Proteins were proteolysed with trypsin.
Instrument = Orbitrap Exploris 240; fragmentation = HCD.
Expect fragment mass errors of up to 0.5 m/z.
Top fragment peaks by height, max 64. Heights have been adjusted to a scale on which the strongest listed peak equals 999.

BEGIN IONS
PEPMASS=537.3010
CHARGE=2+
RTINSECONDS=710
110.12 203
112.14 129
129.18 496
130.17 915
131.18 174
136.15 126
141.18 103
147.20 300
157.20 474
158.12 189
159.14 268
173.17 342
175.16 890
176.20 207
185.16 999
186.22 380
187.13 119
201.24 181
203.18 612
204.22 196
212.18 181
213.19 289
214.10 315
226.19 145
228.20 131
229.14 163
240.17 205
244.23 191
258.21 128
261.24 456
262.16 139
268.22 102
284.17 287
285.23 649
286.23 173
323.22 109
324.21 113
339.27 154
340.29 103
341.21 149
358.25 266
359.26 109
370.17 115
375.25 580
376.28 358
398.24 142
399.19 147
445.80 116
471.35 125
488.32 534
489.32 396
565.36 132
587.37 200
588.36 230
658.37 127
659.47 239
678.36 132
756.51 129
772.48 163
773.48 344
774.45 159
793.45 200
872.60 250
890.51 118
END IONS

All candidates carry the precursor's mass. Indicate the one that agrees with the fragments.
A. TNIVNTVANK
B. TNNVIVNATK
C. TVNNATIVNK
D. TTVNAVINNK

D = TTVNAVINNK. b and y ions that find a matching peak: 3 for A, 2 for B, 4 for C and 8 for D.

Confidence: high
Interpreted peaks: {"b2-18": 185.16, "y1-17": 130.17, "a2": 175.16, "b2": 203.18, "y3": 375.25, "y4": 488.32, "y1-18": 129.18, "y2": 261.24, "y1": 147.20, "b3-18": 284.17, "y3-17": 358.25, "y5": 587.37, "y2-17": 244.23, "y7": 772.48, "b4-17": 399.19, "b4-18": 398.24, "y6": 658.37, "y4-17": 471.35}